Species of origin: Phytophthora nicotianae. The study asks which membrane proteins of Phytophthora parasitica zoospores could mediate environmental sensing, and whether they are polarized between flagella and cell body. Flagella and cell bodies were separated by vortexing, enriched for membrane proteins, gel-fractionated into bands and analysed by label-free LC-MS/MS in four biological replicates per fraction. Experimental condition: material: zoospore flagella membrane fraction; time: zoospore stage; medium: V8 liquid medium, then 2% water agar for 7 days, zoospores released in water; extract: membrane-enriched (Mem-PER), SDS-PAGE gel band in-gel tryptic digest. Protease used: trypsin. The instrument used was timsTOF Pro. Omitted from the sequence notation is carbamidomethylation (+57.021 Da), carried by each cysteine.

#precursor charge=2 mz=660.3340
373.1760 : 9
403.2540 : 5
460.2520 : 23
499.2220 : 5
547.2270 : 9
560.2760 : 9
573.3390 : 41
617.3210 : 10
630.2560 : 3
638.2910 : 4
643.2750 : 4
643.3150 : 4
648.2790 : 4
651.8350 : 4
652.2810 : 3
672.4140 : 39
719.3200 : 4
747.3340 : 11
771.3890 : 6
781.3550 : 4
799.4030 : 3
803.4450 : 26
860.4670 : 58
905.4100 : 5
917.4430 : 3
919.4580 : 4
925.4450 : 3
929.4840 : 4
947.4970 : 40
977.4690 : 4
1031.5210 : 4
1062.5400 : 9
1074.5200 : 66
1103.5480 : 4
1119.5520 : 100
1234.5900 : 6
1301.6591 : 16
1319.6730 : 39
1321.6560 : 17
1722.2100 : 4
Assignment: SLGDSGMVLGLDR, near certain, 99%
Modified residues: none
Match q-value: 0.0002
Annotated peaks:
373.1760 : 9 "b4"
403.2540 : 5 "unassigned"
460.2520 : 23 "y4"
499.2220 : 5 "b6-18"
547.2270 : 9 "unassigned"
560.2760 : 9 "y11^2"
573.3390 : 41 "y5"
617.3210 : 10 "unassigned"
630.2560 : 3 "b7-18"
638.2910 : 4 "unassigned"
643.2750 : 4 "unassigned"
643.3150 : 4 "unassigned"
648.2790 : 4 "unassigned"
651.8350 : 4 "unassigned"
652.2810 : 3 "unassigned"
672.4140 : 39 "y6"
719.3200 : 4 "unassigned"
747.3340 : 11 "b8"
771.3890 : 6 "unassigned"
781.3550 : 4 "unassigned"
799.4030 : 3 "unassigned"
803.4450 : 26 "y7"
860.4670 : 58 "y8"
905.4100 : 5 "unassigned"
917.4430 : 3 "b10"
919.4580 : 4 "unassigned"
925.4450 : 3 "unassigned"
929.4840 : 4 "y9-18"
947.4970 : 40 "y9"
977.4690 : 4 "unassigned"
1031.5210 : 4 "unassigned"
1062.5400 : 9 "y10"
1074.5200 : 66 "unassigned"
1103.5480 : 4 "unassigned"
1119.5520 : 100 "y11"
1234.5900 : 6 "unassigned"
1301.6591 : 16 "unassigned"
1319.6730 : 39 "precursor"
1321.6560 : 17 "unassigned"
1722.2100 : 4 "unassigned"